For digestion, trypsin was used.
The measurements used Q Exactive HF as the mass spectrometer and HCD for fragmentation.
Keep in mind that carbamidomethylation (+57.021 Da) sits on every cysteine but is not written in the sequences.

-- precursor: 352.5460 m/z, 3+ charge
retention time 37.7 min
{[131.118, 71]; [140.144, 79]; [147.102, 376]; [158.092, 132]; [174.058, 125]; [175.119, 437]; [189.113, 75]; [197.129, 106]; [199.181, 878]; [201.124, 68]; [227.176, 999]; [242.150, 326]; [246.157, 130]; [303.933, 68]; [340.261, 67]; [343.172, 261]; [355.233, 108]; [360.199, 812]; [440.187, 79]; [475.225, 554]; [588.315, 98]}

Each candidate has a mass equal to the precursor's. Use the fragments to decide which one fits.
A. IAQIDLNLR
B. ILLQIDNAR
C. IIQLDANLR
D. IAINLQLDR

ILLQIDNAR, listed as B. Looking at matched b and y ions, we get 1 for A, 7 for B, 4 for C and 1 for D.

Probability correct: 95%
Explained peaks: 158.092 y1-NH3, 175.119 y1, 199.181 a2, 227.176 b2, 242.150 int(LQ), 246.157 y2, 340.261 b3, 343.172 y3-NH3, 355.233 int(LLQ), 360.199 y3, 475.225 y4, 588.315 y5